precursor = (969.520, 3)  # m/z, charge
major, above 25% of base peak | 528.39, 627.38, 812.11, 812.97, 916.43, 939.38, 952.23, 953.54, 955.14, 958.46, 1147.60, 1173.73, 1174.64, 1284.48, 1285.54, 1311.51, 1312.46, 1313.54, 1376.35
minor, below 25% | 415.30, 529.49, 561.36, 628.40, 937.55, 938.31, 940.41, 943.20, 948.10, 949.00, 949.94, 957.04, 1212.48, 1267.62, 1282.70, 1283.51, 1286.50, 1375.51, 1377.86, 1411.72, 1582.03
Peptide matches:
#1 [+229.1629]-LAAEAGNVTRPPTDLSFNFDANK[+229.1629] (confidence 0.90)
Molecular formula: C123[13C]8H206N32[15N]2O40
Calculated monoisotopic mass: 2905.5340 Da
Explained intensity: 23%
Source protein: Dystrobrevin beta (DTNB, O60941)
Position in protein: 412-434
Organism: Homo sapiens
Residues the ladder does not order: A2-R10, P11-D14, L15-F17, N18-D20, A21-K23
Explained peaks:
y3	561.36
y6	937.55
y9	1284.48
y22^2+	1282.70
b10	1212.48
b14^2+	812.11
b20^2+	1173.73
y9-NH3	1267.62
y9 M+1	1285.54

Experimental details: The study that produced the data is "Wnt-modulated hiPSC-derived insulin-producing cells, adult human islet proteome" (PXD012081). The biological source of the sample is Homo sapiens. Experimental condition: run type: fraction series; material: hiPSC-derived pancreatic endocrine cells and adult pancreatic islets (mixed in TMT pool); extract: basic pH reversed-phase peptide fraction. The enzyme used for digestion was trypsin. Run on Orbitrap Fusion, fragmented with CID. Low-resolution MS/MS; allow 0.5 m/z on fragment masses.